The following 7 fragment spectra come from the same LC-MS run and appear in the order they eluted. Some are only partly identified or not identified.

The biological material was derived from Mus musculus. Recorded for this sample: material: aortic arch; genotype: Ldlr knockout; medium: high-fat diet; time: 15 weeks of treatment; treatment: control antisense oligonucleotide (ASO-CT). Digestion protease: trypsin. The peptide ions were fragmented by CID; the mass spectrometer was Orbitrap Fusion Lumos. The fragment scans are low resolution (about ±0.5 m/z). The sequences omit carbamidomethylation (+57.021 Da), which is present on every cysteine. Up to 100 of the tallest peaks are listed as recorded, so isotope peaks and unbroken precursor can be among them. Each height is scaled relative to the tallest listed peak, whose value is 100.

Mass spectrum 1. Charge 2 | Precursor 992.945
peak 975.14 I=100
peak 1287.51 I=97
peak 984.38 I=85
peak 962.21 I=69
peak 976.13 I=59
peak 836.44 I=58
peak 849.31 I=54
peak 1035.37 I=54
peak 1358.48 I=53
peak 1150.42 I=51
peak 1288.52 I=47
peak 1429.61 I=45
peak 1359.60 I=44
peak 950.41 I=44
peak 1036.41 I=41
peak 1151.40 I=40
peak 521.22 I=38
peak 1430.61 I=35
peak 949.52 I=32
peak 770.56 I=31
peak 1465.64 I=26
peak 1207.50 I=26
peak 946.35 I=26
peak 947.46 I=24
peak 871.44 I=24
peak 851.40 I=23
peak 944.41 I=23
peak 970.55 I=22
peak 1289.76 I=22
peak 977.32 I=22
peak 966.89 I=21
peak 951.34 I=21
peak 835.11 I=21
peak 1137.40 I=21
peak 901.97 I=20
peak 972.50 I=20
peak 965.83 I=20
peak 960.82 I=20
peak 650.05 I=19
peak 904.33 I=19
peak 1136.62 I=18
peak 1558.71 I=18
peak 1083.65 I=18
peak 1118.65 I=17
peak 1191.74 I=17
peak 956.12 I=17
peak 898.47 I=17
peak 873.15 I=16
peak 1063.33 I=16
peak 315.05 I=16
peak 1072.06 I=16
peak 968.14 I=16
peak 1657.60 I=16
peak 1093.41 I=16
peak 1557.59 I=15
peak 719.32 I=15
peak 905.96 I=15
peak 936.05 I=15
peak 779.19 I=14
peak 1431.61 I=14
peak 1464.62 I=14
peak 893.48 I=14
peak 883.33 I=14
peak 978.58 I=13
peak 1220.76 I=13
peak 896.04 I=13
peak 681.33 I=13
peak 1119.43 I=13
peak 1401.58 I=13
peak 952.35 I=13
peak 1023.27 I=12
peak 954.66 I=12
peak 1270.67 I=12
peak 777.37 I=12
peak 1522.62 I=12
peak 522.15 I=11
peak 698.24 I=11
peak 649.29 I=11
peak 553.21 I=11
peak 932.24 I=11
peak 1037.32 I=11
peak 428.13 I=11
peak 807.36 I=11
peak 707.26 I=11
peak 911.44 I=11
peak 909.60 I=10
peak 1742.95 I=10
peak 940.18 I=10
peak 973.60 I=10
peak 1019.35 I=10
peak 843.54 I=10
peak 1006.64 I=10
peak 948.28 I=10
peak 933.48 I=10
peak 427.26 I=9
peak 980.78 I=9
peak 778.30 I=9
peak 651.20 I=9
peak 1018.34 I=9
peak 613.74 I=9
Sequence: NEAIQAAHDSVAQEGQ(+0.98)CR, 0.75; alternatively NEAIQAAHDSVAQ(+0.98)EGQCR, 0.15
Protein match: Ubiquitin carboxyl-terminal hydrolase isozyme L1 (Uchl1, Q9R0P9); Protein positions: 136-153; Observed mass: 1983.875 Da
Fragment annotation under the best match:
1287.51 y11
984.38 prec-H2O++
849.31 y7
1035.37 y9
1358.48 y12
1150.42 y10
1288.52 y11 isotope
1429.61 y13
1359.60 y12 isotope
950.41 b9
1036.41 y9 isotope
1151.40 y10 isotope
521.22 y4
1430.61 y13 isotope
1207.50 b12
871.44 y16++
951.34 b9 isotope
1136.62 b11
1558.71 y14 isotope
315.05 b3
1557.59 y14
936.05 y17++
1464.62 b14
681.33 b7-NH3
522.15 y4 isotope
698.24 b7
428.13 b4
807.36 a8
1019.35 b10-H2O
778.30 y6
1018.34 y9-NH3

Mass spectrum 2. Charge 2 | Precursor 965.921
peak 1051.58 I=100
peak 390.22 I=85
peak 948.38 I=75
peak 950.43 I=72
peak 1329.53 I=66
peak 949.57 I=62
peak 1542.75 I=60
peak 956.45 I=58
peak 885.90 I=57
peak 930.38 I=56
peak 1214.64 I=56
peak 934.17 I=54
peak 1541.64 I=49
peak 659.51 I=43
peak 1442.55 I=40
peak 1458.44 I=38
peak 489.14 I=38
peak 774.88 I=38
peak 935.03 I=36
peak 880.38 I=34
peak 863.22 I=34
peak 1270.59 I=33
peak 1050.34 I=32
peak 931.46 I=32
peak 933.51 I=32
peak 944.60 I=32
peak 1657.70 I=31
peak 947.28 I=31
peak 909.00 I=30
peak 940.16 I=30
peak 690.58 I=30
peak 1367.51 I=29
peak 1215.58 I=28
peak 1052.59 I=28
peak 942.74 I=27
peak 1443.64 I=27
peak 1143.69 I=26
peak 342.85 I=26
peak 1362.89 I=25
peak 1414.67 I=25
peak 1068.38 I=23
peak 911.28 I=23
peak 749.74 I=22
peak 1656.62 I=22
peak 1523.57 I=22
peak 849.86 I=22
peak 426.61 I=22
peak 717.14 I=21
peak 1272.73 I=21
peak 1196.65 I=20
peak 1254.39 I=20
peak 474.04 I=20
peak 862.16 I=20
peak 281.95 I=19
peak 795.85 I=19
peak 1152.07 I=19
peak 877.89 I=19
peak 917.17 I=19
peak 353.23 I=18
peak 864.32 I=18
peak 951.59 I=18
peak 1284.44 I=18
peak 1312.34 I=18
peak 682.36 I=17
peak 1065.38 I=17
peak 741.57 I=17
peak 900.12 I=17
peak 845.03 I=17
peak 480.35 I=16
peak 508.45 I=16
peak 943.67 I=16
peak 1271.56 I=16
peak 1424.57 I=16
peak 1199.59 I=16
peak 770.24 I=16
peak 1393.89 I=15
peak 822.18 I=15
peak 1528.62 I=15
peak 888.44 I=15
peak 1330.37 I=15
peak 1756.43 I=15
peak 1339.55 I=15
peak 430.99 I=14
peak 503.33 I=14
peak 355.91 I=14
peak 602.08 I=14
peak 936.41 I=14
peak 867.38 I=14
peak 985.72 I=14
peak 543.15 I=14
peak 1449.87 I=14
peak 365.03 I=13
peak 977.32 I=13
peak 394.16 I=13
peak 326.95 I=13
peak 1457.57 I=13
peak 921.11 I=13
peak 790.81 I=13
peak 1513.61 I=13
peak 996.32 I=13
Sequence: GGCQAQDYTSGM(+15.99)GIVN(+0.98)GAK, 0.90
Explained intensity: 36%; Bond coverage: 10 of 18; Protein match: Adipocyte enhancer-binding protein 1 (Aebp1, Q640N1); Protein positions: 823-841; Observed mass: 1929.827 Da
Fragment annotation:
1051.58 y11
390.22 y4
950.43 y10
1329.53 y13 or b13
1214.64 y12
1541.64 b15
659.51 y7
1442.55 b14
489.14 y5
880.38 b8
863.22 y9 or b8-NH3
1050.34 b10-H2O
909.00 y17++
1215.58 y12 isotope
1052.59 y11 isotope
1443.64 b14 isotope
1068.38 b10
1656.62 b16 or y16
1523.57 b15-H2O
717.14 b7
1196.65 y12-H2O
1254.39 b12-H2O
474.04 b5
951.59 y10 isotope
1424.57 b14-H2O
1528.62 y15
602.08 b6 or y6
1457.57 y14

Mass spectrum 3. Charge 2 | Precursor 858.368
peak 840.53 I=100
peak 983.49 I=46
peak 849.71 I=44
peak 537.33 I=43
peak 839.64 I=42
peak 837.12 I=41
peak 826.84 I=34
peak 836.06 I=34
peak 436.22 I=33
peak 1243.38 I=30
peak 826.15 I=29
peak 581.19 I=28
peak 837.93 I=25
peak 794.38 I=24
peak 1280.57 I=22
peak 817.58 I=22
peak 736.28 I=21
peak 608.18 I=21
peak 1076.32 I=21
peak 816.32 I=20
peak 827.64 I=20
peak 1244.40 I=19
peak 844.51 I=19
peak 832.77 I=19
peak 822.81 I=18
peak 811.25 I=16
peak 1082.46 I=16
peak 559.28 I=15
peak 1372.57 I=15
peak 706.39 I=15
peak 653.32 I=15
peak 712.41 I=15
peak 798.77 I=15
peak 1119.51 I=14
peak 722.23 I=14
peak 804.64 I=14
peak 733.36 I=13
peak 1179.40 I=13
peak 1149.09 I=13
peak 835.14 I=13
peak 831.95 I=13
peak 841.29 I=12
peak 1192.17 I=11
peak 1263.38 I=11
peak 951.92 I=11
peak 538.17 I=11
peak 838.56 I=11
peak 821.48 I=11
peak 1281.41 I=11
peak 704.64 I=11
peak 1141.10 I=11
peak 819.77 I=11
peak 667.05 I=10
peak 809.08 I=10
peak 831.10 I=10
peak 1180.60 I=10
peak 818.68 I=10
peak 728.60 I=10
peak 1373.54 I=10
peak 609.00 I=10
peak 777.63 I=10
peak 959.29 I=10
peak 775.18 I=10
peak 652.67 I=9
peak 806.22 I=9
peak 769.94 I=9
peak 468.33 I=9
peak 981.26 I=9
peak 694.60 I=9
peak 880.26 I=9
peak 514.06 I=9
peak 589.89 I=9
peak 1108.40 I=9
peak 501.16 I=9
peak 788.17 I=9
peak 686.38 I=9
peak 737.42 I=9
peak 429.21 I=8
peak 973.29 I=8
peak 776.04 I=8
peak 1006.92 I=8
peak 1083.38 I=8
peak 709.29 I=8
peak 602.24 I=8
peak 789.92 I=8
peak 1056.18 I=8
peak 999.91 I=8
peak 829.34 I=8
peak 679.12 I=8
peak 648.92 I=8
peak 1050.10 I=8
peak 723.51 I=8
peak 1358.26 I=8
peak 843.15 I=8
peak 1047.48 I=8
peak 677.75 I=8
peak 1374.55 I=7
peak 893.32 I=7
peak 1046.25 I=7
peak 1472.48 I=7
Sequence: no confident match
Observed mass: 1714.721 Da

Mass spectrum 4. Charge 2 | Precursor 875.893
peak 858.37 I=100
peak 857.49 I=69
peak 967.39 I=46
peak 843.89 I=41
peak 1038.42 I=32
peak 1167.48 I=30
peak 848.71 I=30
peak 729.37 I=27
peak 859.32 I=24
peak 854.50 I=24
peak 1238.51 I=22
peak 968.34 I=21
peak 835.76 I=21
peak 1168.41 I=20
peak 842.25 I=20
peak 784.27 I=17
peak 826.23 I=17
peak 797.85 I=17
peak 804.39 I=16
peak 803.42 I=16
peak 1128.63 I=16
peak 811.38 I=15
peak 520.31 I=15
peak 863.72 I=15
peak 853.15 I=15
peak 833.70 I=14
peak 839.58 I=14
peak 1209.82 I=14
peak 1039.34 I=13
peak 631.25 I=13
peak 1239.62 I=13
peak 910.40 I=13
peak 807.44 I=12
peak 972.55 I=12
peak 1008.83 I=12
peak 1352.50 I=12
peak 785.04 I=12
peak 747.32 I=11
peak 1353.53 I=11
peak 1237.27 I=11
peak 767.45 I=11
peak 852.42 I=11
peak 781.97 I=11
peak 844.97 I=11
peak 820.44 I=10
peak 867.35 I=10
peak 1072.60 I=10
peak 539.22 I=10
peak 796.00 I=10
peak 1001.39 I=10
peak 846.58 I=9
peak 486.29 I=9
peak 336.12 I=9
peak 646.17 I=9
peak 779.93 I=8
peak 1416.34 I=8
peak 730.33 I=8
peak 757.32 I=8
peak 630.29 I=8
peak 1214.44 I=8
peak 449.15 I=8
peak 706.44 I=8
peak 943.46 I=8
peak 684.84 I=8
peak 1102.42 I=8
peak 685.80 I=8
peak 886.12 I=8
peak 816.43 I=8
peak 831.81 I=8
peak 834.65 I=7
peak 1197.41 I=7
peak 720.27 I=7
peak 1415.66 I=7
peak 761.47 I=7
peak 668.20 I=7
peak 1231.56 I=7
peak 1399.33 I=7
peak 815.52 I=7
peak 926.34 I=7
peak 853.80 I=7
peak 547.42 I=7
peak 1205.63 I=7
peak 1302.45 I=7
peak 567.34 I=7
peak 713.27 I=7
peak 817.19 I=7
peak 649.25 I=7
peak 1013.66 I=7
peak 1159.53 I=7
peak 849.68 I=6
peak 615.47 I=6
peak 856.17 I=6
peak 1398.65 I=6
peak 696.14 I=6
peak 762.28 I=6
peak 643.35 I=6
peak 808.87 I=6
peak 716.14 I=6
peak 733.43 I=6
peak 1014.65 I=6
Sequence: unidentified
Observed mass: 1749.771 Da

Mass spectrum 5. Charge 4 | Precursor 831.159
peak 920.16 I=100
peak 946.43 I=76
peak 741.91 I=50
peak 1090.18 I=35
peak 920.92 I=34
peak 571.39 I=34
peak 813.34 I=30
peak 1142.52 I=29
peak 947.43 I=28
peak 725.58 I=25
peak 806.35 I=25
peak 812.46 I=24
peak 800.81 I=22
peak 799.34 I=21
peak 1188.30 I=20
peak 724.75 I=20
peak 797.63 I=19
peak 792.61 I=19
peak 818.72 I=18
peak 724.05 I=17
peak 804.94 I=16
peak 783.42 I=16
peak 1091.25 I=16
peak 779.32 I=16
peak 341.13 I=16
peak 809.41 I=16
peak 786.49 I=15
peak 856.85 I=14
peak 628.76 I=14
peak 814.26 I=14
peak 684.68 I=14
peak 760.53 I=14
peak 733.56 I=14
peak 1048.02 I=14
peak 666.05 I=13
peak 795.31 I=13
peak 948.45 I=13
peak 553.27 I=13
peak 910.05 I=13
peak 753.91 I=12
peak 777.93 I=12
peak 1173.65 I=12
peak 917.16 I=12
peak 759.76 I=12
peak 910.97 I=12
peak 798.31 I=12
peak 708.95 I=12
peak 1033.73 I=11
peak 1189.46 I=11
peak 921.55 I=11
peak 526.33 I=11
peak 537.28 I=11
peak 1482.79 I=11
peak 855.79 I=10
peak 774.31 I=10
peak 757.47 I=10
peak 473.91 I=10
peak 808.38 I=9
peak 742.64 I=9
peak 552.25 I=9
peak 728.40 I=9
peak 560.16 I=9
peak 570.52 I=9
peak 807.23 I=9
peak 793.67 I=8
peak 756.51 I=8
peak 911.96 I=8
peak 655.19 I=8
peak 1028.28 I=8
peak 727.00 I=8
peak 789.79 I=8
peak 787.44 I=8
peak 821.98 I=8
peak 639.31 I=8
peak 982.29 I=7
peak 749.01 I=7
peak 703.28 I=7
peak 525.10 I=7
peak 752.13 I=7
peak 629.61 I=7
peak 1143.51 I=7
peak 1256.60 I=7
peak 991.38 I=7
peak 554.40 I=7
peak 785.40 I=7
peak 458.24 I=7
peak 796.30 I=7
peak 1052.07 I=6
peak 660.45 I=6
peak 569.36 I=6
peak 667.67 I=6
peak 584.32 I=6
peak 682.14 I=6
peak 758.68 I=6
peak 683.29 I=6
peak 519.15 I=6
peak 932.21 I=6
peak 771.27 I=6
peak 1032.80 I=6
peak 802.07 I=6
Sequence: M(+15.99)TEPSSVNPRPAAASVVQPENPVPAAQDTTDK picked at isotope +1, 0.70; alternatively MTEPSSVNPRP(+15.99)AAASVVQPENPVPAAQDTTDK picked at isotope +1, 0.05; alternatively MTEP(+15.99)SSVNPRPAAASVVQPENPVPAAQDTTDK picked at isotope +1, 0.05; alternatively MTEPSSVNP(+15.99)RPAAASVVQPENPVPAAQDTTDK picked at isotope +1, 0.05
Protein match: KN motif and ankyrin repeat domain-containing protein 2 (Kank2, Q8BX02); Protein positions: 420-451; Observed mass: 3320.607 Da (M+1 peak)
Fragment annotation under the best match:
920.16 b18++
946.43 y9
741.91 y14++
1090.18 b21++
1142.52 y11
947.43 y9 isotope
1188.30 b23++
1482.79 y14
855.79 y16++ or b17++
473.91 y9++
1143.51 y11 isotope
1256.60 y12

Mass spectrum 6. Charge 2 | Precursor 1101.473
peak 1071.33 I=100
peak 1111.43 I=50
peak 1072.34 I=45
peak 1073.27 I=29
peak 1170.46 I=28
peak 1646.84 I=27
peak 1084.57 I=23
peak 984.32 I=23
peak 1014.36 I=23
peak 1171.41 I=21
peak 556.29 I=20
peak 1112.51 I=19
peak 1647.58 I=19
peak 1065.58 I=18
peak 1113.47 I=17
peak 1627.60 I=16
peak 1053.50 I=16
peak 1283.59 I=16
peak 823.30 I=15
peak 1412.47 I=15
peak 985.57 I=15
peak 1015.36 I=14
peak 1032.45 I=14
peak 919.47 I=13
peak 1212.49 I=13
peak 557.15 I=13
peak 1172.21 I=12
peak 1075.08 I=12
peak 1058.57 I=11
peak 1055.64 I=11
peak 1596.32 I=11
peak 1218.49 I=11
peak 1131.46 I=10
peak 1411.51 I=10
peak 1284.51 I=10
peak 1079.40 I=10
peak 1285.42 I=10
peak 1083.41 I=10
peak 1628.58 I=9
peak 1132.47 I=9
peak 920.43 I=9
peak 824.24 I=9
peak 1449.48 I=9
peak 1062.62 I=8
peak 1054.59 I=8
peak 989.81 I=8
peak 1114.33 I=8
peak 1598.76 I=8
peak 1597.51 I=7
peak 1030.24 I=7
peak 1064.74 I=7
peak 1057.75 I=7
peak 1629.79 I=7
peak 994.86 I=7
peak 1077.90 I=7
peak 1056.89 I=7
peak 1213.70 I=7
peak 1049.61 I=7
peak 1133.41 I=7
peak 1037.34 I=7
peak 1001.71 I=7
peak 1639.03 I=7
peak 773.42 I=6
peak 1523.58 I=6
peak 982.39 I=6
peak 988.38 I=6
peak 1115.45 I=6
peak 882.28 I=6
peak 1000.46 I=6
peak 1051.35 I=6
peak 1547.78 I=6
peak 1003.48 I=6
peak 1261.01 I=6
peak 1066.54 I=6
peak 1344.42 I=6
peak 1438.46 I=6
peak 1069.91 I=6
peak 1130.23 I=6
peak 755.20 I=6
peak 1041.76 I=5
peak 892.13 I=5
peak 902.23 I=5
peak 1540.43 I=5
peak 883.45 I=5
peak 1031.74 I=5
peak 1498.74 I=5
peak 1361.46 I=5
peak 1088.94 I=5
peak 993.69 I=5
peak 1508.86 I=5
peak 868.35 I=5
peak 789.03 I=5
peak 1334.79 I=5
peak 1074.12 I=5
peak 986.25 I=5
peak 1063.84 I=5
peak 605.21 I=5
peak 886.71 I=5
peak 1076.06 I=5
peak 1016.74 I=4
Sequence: not identified
Observed mass: 2200.931 Da

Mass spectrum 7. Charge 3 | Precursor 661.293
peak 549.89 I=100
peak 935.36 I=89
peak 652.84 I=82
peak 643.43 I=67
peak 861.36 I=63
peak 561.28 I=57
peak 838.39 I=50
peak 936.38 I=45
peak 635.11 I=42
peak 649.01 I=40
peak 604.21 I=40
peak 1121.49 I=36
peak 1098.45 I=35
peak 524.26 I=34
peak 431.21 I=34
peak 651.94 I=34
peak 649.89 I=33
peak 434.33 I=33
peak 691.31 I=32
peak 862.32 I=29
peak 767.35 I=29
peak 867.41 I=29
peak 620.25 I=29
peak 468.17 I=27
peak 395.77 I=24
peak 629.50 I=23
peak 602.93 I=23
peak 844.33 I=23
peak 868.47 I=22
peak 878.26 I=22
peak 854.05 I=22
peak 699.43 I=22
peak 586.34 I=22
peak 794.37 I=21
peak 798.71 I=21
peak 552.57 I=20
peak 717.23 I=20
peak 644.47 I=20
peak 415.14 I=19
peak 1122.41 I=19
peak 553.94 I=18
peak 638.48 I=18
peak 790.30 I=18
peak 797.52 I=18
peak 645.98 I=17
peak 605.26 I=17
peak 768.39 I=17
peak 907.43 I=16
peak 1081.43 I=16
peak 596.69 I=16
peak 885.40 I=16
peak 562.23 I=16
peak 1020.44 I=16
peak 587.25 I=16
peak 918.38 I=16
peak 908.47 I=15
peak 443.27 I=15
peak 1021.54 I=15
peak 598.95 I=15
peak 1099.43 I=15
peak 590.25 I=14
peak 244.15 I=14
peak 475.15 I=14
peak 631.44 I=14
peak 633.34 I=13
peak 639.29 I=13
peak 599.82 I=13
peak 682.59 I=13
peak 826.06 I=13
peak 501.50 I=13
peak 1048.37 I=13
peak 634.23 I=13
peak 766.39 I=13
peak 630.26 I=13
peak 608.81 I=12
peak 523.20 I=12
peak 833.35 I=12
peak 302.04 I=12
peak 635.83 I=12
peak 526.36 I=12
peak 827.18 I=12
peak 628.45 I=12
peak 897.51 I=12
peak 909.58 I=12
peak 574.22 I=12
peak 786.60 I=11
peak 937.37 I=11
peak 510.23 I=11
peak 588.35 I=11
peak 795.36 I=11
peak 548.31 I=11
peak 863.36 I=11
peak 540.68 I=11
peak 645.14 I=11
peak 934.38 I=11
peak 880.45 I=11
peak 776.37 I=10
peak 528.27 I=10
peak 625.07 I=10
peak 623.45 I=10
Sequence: M(+15.99)VSDINNAWGCLEQ(+0.98)AEK, 0.40; alternatively none of these, 0.60
Observed mass: 1980.857 Da
Fragment annotation:
935.36 y8
861.36 b8
561.28 y9++
936.38 y8 isotope
1121.49 y9
524.26 b9++
431.21 b8++
862.32 b8 isotope
767.35 y13++
468.17 y8++
878.26 y7
854.05 b15++
1122.41 y9 isotope
790.30 b7
596.69 y10++